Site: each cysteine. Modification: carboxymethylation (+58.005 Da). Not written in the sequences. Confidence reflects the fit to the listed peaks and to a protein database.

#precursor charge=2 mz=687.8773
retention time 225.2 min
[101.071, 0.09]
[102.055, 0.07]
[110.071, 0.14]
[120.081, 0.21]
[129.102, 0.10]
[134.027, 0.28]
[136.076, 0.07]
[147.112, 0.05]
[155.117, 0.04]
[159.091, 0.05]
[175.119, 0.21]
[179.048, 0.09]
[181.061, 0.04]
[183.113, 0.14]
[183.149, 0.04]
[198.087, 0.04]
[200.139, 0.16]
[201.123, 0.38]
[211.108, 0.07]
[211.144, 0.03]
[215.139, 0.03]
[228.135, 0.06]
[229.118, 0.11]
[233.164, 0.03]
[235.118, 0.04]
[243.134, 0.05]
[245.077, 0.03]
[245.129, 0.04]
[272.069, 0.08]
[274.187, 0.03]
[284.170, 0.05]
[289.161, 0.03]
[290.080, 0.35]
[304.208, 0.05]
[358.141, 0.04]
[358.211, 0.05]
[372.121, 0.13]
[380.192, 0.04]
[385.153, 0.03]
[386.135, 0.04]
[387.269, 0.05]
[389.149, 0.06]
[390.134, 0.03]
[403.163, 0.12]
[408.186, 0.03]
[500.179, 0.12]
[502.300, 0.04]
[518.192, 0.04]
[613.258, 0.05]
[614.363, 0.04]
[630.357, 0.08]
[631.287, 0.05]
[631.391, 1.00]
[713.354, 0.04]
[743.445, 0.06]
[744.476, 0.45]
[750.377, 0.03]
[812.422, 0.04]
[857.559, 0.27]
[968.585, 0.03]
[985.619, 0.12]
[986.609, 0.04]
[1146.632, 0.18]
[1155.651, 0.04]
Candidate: EVCQLLPFLVR (0.99)
Modifications: only the fixed ones; Elemental formula: C63H103N15O17S; Calculated mass: 1373.7377 Da; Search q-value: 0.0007; Stretches of unproven order: E1-V2, P7-F8
Annotation:
175.119,y1
274.187,y2
387.269,y3
631.391,y5
744.476,y6
857.559,y7
985.619,y8
1146.632,y9
229.118,b2
390.134,b3
518.192,b4
614.363,y5-NH3
968.585,y8-NH3
211.108,b2-H2O
372.121,b3-H2O
500.179,b4-H2O
102.055,a1
201.123,a2
183.149,int LP-CO
211.144,int LP
245.129,int PF
290.080,int CQ
358.211,int LPF
389.149,int VCQ
403.163,int CQL
101.071,imm(Q)
120.081,imm(F)

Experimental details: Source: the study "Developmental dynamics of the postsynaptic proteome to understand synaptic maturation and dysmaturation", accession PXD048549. Organisms in this study: Callithrix jacchus and Mus musculus. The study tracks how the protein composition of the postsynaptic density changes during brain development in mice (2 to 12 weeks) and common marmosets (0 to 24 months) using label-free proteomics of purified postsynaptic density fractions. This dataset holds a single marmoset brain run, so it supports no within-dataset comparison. Recorded for this sample: health: normal; time: adult; extract: postsynaptic density fraction. The digesting enzyme was trypsin. Instrument = Q Exactive HF-X; fragmentation = HCD.